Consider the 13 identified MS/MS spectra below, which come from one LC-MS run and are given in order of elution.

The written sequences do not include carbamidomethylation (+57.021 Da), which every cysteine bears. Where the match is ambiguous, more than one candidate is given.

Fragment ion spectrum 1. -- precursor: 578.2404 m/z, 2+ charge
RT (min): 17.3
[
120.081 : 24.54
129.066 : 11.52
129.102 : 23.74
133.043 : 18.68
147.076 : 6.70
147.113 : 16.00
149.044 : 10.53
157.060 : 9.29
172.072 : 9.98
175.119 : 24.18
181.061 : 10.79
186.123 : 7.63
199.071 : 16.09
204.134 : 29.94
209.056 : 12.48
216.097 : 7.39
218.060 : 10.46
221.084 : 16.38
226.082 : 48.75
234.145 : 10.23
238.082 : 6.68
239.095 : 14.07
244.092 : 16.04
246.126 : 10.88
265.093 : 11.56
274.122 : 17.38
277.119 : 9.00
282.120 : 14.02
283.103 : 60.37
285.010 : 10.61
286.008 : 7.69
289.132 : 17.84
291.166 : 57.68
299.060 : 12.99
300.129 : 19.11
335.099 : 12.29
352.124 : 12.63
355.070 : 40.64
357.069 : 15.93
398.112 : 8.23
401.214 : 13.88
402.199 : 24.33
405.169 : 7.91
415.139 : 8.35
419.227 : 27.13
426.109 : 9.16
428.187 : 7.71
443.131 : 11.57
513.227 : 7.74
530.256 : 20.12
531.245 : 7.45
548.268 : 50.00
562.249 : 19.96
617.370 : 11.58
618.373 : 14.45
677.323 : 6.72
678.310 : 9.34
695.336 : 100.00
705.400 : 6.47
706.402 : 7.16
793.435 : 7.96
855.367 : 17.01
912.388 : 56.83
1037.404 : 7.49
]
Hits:
- ENGCFEQSGK (99%)
Fragment annotation: 120.081 = Imm-F | 129.102 = y1-18 | 133.043 = Imm-C(cam) | 147.113 = y1 | 172.072 = int(NG) | 186.123 = y2-18 | 204.134 = y2 | 216.097 = a2 | 218.060 = int(GC) | 226.082 = b2-18 | 244.092 = b2 | 277.119 = int(FE) | 283.103 = b3-18 | 291.166 = y3 | 401.214 = y4-18 | 402.199 = y4-17 | 419.227 = y4 | 428.187 = y7^2 | 443.131 = b4-18 | 530.256 = y5-18 | 531.245 = y5-17 | 548.268 = y5 | 677.323 = y6-18 | 678.310 = y6-17 | 695.336 = y6 | 855.367 = y7 | 912.388 = y8

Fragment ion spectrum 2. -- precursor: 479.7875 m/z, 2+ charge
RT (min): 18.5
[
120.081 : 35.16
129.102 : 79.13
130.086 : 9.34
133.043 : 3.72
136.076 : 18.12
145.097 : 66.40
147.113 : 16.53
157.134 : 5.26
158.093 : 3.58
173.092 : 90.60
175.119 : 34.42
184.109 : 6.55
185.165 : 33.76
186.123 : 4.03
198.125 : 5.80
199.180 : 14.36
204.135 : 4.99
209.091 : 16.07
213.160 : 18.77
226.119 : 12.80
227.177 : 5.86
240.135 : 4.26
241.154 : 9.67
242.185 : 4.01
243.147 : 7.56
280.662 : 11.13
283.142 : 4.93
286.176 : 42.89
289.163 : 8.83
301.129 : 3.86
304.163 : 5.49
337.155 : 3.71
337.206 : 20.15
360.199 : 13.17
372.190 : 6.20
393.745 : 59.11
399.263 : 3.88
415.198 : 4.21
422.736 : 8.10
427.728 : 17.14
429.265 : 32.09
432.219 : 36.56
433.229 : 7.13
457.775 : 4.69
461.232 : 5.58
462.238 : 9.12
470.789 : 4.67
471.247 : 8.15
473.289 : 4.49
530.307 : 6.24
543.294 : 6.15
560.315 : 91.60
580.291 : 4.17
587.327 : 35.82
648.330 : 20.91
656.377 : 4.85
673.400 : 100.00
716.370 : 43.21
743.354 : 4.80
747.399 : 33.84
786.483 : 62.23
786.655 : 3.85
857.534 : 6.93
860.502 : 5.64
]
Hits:
- TALLKQER (99%)
Fragment annotation: 145.097 = a2 | 158.093 = y1-17 | 173.092 = b2 | 175.119 = y1 | 199.180 = int(LL-28) | 227.177 = int(LL) | 242.185 = int(LK) | 280.662 = y4^2 | 286.176 = b3 | 304.163 = y2 | 337.206 = y5^2 | 393.745 = y6^2 | 399.263 = b4 | 415.198 = y3-17 | 429.265 = y7^2 | 432.219 = y3 | 543.294 = y4-17 | 560.315 = y4 | 656.377 = y5-17 | 673.400 = y5 | 786.483 = y6

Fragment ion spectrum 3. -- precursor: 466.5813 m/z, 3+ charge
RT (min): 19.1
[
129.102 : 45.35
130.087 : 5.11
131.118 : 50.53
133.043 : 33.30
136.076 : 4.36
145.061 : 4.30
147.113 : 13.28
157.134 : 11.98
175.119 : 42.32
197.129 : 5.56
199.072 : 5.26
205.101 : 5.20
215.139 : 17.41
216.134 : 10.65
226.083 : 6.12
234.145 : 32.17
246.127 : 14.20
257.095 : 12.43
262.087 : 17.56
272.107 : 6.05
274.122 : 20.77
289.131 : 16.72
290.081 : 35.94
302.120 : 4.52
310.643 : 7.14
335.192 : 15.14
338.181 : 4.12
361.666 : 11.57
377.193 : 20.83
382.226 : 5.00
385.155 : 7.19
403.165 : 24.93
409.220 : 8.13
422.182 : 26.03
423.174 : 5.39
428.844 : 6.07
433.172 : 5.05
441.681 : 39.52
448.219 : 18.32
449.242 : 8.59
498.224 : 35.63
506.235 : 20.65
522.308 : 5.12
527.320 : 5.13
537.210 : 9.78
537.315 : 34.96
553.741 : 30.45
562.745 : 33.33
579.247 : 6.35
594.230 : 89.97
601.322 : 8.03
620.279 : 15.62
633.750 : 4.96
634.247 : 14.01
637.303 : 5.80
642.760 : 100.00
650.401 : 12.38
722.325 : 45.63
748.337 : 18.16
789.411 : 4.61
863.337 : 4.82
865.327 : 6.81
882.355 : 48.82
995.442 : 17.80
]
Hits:
- RGYENQLAYRK (90%)
Fragment annotation: 129.102 = y1-18 | 130.087 = y1-17 | 136.076 = Imm-Y | 147.113 = y1 | 310.643 = b5^2 | 377.193 = b3 | 506.235 = b4 | 537.315 = y4 | 620.279 = b5 | 650.401 = y5 | 748.337 = b6
Likely co-fragmented peptide: LCELCKGDCSR/3 at m/z 466.54, with 175.119 = y1 | 274.122 = b2 | 403.165 = b3 | 422.182 = y3 | 537.210 = y4 | 594.230 = y5 | 722.325 = y6 | 882.355 = y7 | 995.442 = y8

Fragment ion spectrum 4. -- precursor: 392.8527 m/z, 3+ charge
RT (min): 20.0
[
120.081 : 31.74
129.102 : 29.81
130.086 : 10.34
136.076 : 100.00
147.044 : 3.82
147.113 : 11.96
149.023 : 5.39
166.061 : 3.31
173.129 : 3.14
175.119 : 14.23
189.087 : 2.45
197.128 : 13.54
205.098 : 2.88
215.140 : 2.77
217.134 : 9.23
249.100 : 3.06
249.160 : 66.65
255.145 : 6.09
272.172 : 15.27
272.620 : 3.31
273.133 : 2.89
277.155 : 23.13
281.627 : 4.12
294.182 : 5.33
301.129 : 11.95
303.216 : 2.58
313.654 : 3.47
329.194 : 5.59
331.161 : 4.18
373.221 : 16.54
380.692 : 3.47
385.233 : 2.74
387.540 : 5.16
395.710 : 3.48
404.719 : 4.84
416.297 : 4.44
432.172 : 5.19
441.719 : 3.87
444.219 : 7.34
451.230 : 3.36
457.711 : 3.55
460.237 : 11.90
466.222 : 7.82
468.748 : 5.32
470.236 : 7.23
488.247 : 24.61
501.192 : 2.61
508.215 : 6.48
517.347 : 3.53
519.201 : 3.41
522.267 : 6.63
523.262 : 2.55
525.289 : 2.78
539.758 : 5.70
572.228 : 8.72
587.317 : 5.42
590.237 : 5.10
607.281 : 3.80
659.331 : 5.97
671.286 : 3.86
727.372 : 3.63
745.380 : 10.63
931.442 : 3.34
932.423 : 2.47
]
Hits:
- MYHSAVDTPR (99%)
Fragment annotation: 136.076 = Imm-Y | 175.119 = y1 | 255.145 = y2-17 | 272.172 = y2 | 373.221 = y3 | 432.172 = b3 | 441.719 = y8^2 | 470.236 = y4-18 | 488.247 = y4 | 501.192 = b4-18 | 519.201 = b4 | 523.262 = y9^2 | 572.228 = b5-18 | 587.317 = y5 | 590.237 = b5 | 671.286 = b6-18 | 727.372 = y7-18 | 745.380 = y7

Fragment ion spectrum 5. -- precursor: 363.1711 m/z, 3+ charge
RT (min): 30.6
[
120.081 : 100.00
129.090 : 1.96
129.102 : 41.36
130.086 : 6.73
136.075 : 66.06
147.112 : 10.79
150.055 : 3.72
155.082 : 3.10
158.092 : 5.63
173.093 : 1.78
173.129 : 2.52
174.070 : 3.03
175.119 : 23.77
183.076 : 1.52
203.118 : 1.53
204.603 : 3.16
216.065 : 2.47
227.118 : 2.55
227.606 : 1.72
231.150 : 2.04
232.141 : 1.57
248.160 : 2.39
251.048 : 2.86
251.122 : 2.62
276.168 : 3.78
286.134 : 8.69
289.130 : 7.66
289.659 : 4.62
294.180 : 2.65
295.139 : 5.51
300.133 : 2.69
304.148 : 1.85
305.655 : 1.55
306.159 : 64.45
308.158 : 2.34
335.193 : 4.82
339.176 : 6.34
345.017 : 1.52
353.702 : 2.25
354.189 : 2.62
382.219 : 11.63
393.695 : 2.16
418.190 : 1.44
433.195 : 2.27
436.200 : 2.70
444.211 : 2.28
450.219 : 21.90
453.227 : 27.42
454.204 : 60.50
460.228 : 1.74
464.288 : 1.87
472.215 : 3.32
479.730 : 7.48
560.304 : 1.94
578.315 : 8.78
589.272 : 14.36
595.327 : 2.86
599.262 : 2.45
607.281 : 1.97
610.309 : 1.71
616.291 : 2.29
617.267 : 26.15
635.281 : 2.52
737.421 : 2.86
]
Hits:
- EARDYFMR (99%)
Fragment annotation: 120.081 = Imm-F | 136.075 = Imm-Y | 158.092 = y1-17 | 173.093 = a2 | 175.119 = y1 | 183.076 = b2-18 | 227.118 = y3^2 | 227.606 = b4-18^2 | 289.130 = y2-17 | 300.133 = y4-17^2 | 306.159 = y2 | 339.176 = b3-18 | 436.200 = y3-17 | 444.211 = y6^2 | 453.227 = y3 | 454.204 = b4-18 | 472.215 = b4 | 479.730 = y7^2 | 599.262 = y4-17 | 607.281 = a5 | 616.291 = y4 | 617.267 = b5-18 | 635.281 = b5

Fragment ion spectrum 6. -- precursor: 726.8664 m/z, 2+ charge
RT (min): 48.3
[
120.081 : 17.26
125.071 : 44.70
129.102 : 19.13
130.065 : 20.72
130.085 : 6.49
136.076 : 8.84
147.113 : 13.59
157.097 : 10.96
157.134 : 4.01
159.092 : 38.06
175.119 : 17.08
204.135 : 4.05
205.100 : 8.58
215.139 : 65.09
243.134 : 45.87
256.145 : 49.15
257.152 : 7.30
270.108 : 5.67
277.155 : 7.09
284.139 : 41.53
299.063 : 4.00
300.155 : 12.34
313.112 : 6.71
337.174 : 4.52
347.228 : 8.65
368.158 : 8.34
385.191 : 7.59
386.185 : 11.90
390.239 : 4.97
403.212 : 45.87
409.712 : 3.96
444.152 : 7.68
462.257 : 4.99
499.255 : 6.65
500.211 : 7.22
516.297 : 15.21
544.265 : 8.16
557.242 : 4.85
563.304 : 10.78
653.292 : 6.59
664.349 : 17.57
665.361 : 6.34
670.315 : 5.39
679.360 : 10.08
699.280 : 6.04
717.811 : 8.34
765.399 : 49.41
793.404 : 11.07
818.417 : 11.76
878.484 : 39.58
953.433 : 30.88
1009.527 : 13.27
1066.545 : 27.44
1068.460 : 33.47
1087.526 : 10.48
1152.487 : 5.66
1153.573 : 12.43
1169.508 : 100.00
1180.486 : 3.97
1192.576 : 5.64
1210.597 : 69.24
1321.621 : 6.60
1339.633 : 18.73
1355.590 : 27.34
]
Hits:
- IEGSGMLTTTDSIK (99%)
Fragment annotation: 129.102 = y1-18 | 130.085 = y1-17 | 147.113 = y1 | 215.139 = a2 | 243.134 = b2 | 300.155 = b3 | 347.228 = y3 | 462.257 = y4 | 557.242 = b6-18 | 563.304 = y5 | 664.349 = y6 | 765.399 = y7 | 878.484 = y8 | 1009.527 = y9 | 1066.545 = y10 | 1153.573 = y11 | 1210.597 = y12 | 1321.621 = y13-18 | 1339.633 = y13

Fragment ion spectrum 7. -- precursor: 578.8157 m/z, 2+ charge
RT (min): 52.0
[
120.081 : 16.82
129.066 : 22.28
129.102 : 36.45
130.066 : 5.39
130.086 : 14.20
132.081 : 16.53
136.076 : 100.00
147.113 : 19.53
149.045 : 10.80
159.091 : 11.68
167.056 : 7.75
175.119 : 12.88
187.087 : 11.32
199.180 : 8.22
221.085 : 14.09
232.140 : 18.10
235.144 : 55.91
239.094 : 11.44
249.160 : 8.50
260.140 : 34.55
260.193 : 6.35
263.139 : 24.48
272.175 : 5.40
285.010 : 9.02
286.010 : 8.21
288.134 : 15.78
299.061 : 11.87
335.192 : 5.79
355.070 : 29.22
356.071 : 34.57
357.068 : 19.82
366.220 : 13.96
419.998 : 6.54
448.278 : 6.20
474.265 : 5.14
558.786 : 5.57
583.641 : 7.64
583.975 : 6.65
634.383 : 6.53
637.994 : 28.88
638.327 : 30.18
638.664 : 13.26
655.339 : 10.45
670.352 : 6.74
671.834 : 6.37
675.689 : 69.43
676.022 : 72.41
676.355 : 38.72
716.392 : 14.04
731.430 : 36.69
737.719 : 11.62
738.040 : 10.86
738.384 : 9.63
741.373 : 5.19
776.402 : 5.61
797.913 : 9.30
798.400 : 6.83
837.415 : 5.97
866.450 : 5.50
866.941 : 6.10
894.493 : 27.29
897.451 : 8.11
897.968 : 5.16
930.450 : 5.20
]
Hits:
- YVYPSVLTSK (99%)
Fragment annotation: 129.102 = y1-18 | 130.086 = y1-17 | 136.076 = Imm-Y | 147.113 = y1 | 235.144 = a2 | 263.139 = b2 | 335.192 = y3 | 366.220 = y7^2 | 448.278 = y4 | 634.383 = y6 | 731.430 = y7 | 894.493 = y8

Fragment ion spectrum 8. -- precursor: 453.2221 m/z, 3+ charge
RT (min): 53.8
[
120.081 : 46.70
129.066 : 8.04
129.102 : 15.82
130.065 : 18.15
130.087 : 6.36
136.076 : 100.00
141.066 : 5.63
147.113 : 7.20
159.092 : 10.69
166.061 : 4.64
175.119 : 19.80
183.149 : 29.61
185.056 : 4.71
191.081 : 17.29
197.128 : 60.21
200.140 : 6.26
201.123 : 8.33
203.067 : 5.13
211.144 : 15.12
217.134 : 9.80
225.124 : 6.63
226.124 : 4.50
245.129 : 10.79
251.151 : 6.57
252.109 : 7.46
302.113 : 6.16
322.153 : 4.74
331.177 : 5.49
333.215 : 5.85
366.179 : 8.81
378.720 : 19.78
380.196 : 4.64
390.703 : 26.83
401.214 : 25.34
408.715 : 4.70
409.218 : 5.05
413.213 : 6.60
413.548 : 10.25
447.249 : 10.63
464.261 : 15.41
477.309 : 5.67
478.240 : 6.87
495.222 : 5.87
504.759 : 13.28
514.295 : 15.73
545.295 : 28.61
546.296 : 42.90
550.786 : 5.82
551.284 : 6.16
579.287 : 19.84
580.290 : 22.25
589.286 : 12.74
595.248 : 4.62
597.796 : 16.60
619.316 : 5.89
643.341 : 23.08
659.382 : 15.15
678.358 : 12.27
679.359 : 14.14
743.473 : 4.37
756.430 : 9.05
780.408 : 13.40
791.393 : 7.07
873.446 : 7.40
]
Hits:
- YWDLHEIPER (99%)
Fragment annotation: 136.076 = Imm-Y | 159.092 = Imm-W | 175.119 = y1 | 322.153 = a2 | 366.179 = int(DLH) | 390.703 = y6^2 | 401.214 = y3 | 447.249 = y7^2 | 495.222 = int(DLHE) | 504.759 = y8^2 | 514.295 = y4 | 589.286 = y9-17^2 | 597.796 = y9^2 | 643.341 = y5

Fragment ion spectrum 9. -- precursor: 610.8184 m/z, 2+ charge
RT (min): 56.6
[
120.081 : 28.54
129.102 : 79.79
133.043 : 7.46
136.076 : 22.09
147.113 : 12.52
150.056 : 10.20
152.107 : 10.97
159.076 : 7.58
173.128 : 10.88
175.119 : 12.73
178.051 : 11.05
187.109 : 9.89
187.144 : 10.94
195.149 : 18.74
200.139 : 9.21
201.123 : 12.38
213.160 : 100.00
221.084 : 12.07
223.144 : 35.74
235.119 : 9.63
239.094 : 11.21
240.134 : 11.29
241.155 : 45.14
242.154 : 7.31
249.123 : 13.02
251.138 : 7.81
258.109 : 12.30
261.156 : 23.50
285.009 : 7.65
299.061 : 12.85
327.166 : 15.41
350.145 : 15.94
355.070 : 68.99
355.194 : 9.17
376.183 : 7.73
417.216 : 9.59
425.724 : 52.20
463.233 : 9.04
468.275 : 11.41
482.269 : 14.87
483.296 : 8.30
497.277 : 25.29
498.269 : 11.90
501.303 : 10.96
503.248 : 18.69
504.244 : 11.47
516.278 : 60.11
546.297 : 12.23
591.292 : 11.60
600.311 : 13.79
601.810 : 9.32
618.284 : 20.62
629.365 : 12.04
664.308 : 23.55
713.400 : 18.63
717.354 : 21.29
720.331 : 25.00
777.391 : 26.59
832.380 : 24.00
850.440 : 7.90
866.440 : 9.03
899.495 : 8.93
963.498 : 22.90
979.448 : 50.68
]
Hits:
- ASVSVLGDLM(+15.99)GR (90%)
Fragment annotation: 159.076 = b2 | 175.119 = y1 | 240.134 = b3-18 | 327.166 = b4-18 | 600.311 = y6-64 | 601.810 = parent-18^2 | 664.308 = y6 | 777.391 = y7 | 899.495 = y9-64 | 963.498 = y9

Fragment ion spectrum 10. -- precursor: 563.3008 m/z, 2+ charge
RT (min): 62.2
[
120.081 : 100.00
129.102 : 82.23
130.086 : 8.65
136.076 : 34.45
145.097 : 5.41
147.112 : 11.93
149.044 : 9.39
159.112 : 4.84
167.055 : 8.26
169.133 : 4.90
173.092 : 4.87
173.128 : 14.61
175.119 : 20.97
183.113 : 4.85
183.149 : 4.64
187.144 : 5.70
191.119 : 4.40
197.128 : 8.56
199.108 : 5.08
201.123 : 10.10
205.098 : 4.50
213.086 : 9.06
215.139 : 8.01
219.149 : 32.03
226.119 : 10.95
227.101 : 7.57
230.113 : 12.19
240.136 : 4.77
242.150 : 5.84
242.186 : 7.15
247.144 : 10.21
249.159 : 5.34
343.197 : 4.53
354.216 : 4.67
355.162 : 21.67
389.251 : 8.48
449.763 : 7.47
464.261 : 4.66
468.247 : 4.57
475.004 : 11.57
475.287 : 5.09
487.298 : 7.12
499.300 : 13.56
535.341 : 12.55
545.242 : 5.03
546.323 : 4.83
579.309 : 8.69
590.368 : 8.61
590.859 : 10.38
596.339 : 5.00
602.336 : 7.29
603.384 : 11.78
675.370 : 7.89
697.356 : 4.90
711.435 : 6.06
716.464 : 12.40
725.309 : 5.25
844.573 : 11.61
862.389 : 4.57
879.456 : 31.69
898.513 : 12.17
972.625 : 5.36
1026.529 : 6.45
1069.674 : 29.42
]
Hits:
- VFGFEATNLK (99%)
Fragment annotation: 120.081 = Imm-F | 129.102 = y1-18 | 130.086 = y1-17 | 147.112 = y1 | 219.149 = a2 | 242.186 = y2-18 | 247.144 = b2 | 475.287 = y4 | 546.323 = y5 | 675.370 = y6 | 879.456 = y8 | 1026.529 = y9

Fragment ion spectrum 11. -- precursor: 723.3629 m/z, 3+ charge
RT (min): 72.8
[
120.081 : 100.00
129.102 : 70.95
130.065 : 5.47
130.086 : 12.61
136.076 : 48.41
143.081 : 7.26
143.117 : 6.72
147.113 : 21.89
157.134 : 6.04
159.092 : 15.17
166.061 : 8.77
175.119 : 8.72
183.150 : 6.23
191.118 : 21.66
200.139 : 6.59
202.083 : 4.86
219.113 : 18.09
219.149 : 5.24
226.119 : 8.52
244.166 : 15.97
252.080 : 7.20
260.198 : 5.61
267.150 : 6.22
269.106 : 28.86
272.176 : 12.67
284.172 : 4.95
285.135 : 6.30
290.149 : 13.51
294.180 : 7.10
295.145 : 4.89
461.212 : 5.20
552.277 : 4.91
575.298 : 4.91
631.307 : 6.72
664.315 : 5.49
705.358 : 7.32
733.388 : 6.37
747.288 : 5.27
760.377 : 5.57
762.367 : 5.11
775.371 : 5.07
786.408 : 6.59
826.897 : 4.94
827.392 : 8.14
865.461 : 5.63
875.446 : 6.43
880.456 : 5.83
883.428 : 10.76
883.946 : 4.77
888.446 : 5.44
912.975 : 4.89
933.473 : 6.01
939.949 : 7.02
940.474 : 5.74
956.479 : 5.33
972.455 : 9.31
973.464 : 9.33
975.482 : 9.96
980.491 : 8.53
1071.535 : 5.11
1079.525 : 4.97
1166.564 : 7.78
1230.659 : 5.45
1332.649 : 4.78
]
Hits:
- AFAIIDQDKSGFIEEDELK (99%)
Fragment annotation: 120.081 = Imm-F | 129.102 = y1-18 | 130.086 = y1-17 | 147.113 = y1 | 191.118 = a2 | 219.113 = b2 | 260.198 = y2 | 290.149 = b3 | 760.377 = y13-18^2 | 826.897 = y14^2 | 827.392 = y14^2 13C | 875.446 = y7 | 883.428 = y15^2 | 975.482 = y17^2 | 1071.535 = b10-18 | 1079.525 = y9 | 1166.564 = y10

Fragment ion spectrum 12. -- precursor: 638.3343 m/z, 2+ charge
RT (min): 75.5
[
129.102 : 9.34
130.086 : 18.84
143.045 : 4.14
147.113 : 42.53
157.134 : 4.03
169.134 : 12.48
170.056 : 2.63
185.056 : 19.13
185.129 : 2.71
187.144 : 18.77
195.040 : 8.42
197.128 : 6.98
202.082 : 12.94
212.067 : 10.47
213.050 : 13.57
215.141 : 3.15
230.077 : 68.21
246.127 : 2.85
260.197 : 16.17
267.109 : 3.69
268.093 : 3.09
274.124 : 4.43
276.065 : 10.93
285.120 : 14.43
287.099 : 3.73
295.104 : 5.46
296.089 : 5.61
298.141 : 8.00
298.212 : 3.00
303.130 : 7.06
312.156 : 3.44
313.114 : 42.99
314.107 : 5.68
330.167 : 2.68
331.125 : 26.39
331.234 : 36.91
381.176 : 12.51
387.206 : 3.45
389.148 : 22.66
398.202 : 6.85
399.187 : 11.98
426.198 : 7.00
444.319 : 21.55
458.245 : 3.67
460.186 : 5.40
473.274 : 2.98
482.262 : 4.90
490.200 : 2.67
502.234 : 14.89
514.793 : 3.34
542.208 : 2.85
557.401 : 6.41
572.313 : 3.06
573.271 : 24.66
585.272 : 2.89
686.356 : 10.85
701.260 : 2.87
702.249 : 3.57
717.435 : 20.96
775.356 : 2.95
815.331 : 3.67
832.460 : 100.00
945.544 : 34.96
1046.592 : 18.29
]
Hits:
- DNTIDCIIAIK (99%)
Fragment annotation: 129.102 = y1-18 | 130.086 = y1-17 | 147.113 = y1 | 157.134 = int(IA-28) | 185.129 = int(IA) | 187.144 = int(TI-28) | 197.128 = int(TI-18) | 202.082 = a2 | 212.067 = b2-18 | 213.050 = b2-17 | 215.141 = int(TI) | 230.077 = b2 | 246.127 = int(CI-28) | 260.197 = y2 | 274.124 = int(CI) | 276.065 = int(DC) | 298.212 = int(IIA) | 303.130 = a3 | 312.156 = int(TID-18) | 313.114 = b3-18 | 330.167 = int(TID) | 331.125 = b3 | 331.234 = y3 | 387.206 = int(CII) | 389.148 = int(IDC) | 426.198 = b4-18 | 444.319 = y4 | 458.245 = int(CIIA) | 473.274 = y8^2 | 490.200 = int(TIDC) | 502.234 = int(IDCI) | 514.793 = y9-18^2 | 542.208 = b5-17 | 557.401 = y5 | 572.313 = y10-17^2 | 701.260 = b6-18 | 717.435 = y6 | 815.331 = b7-17 | 832.460 = y7 | 945.544 = y8 | 1046.592 = y9

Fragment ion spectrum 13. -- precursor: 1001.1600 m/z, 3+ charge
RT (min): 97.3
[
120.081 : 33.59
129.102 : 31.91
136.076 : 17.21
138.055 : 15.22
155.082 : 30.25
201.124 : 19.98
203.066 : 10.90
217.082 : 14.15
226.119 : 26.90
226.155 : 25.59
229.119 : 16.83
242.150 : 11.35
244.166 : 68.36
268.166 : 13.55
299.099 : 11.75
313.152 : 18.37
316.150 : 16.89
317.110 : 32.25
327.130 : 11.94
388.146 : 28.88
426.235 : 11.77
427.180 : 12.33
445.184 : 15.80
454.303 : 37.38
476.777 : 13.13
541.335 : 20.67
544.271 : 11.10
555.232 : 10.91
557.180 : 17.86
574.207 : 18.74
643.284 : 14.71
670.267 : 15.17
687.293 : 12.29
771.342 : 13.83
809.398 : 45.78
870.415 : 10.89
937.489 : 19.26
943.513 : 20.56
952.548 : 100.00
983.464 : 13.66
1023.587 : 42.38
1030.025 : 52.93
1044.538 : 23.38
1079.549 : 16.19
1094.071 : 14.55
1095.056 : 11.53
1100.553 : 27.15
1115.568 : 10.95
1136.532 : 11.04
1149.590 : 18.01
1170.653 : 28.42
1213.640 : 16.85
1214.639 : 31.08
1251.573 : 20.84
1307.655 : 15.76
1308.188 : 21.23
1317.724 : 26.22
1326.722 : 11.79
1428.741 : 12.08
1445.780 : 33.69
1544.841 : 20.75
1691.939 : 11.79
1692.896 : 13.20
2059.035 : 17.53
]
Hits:
- DSNAGELQVSDGHFVQFFAPSNLSPLPK (99%)
Fragment annotation: 120.081 = Imm-F | 129.102 = y1-18 | 201.124 = int(LS) | 203.066 = b2 | 226.155 = y2-18 | 242.150 = int(LQ) | 244.166 = y2 | 299.099 = b3-18 | 317.110 = b3 | 388.146 = b4 | 454.303 = y4 | 476.777 = y9^2 | 541.335 = y5 | 557.180 = b6-17 | 574.207 = b6 | 670.267 = b7-17 | 687.293 = b7 | 952.548 = y9 | 1023.587 = y10 | 1044.538 = y19^2 | 1094.071 = y20^2 | 1149.590 = y21-17^2 | 1170.653 = y11 | 1214.639 = y22^2 | 1317.724 = y12 | 1428.741 = y13-17 | 1445.780 = y13 | 1544.841 = y14

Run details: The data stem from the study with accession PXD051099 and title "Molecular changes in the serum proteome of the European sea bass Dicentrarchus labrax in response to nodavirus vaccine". The sample analysed here came from Dicentrarchus labrax. Conditions of this sample: material: blood serum. The proteins were cleaved with trypsin. Source instrument: Orbitrap Exploris 480.